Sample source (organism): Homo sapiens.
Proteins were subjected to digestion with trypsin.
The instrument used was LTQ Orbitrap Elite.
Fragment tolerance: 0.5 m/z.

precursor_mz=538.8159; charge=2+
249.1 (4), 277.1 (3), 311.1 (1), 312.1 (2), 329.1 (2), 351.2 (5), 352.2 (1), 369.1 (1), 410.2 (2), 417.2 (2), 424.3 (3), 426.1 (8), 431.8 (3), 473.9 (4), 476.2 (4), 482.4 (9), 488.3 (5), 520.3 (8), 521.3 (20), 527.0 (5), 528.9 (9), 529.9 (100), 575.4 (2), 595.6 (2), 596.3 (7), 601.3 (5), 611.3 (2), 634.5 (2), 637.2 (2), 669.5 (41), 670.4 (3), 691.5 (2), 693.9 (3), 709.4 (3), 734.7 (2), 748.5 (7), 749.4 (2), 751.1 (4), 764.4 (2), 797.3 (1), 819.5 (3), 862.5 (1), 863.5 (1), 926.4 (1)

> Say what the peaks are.
351.2 [y3] | 521.3 [y5] | 634.5 [y6] | 691.5 [y7] | 748.5 [y8] | 819.5 [y9] | 410.2 [y9^2] | 426.1 [b5-NH3] | 596.3 [b7-NH3] | 709.4 [b8-NH3] | 529.9 [prec-H2O^2] | 352.2 [y3 M+1] | 749.4 [y8 M+1]

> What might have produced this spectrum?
{"QEAGGLGISIK[+4.0251]": 0.99}

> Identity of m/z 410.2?
m/z 410.2, ion y9^2, the last 9 residues (AGGLGISIK), charge 2+.

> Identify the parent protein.
Beta-2-syntrophin (SNTB2, Q13425), residues 121 to 131.

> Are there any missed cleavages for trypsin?
The peptide contains none.

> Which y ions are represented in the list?
y3, y5, y6, y7, y8 and y9.